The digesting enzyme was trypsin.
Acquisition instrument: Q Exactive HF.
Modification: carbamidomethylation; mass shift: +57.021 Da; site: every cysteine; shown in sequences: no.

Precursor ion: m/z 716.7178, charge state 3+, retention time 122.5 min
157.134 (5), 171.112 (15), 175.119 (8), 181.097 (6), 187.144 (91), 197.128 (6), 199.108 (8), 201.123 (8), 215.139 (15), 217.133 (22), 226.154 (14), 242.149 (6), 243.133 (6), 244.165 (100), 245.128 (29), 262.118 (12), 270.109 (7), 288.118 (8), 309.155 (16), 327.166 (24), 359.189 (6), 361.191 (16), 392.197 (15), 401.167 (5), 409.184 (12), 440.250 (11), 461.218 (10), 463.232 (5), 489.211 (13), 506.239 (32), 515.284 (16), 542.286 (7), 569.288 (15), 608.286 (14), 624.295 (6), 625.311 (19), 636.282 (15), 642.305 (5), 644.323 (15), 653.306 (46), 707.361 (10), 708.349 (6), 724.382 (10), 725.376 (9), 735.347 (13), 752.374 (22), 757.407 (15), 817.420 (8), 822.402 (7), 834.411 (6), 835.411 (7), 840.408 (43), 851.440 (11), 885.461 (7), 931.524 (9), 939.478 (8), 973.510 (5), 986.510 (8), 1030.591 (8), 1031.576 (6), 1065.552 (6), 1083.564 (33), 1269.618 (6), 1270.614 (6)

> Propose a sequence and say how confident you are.
TIPFFNFVVPTQLEGVDPK 99%

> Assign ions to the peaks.
187.144: a2; 197.128: b2-H2O; 215.139: b2; 226.154: y2-H2O; 244.165: y2; 309.155: internal-PTQ-H2O; 327.166: internal-PTQ; 359.189: y3; 392.197: internal-PFF; 401.167: internal-EGVD; 409.184: internal-FFN; 440.250: y4-H2O; 506.239: internal-PFFN; 515.284: y5; 542.286: y10++; 569.288: internal-PTQLE; 644.323: y6; 653.306: internal-PFFNF; 752.374: internal-PFFNFV; 757.407: y7; 885.461: y8; 986.510: y9; 1065.552: y10-H2O; 1083.564: y10

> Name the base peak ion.
It is y2 at m/z 244.165: the last 2 residues (PK), charge 1+.